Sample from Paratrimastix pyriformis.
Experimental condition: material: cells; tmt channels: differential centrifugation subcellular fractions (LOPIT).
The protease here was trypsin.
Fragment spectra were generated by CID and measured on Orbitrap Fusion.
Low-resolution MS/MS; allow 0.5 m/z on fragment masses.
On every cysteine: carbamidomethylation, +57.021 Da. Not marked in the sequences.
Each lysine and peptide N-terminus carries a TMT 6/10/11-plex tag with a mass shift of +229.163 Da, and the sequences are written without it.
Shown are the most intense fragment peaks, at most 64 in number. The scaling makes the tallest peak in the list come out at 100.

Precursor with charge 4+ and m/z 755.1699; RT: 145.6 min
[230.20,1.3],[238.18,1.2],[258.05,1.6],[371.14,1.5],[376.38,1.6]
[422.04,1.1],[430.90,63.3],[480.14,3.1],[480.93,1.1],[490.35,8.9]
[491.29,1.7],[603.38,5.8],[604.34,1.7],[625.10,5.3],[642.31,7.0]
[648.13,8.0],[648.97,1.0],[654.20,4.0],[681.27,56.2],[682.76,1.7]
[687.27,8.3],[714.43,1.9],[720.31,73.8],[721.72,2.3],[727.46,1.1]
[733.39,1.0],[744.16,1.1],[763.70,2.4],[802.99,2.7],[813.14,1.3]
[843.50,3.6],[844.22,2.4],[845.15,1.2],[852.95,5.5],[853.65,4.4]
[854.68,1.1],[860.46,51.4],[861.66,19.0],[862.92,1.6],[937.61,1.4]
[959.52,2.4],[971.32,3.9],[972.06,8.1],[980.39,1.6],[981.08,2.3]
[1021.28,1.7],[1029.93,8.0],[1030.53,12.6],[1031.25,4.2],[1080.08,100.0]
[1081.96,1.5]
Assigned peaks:
b17(2+): 1080.08
y5(2+): 430.90
b9(2+): 681.27
y5: 860.46
b16(2+): 1030.53
y2: 490.35
b4: 642.31
y3: 603.38
b12(2+): 852.95
y6: 959.52
y2 iso1: 491.29
y3 iso1: 604.34
Suggested sequence: EIGLW(kyn)FRPEEITPASVVPCINK - 35%
Observed mass: 3016.650 Da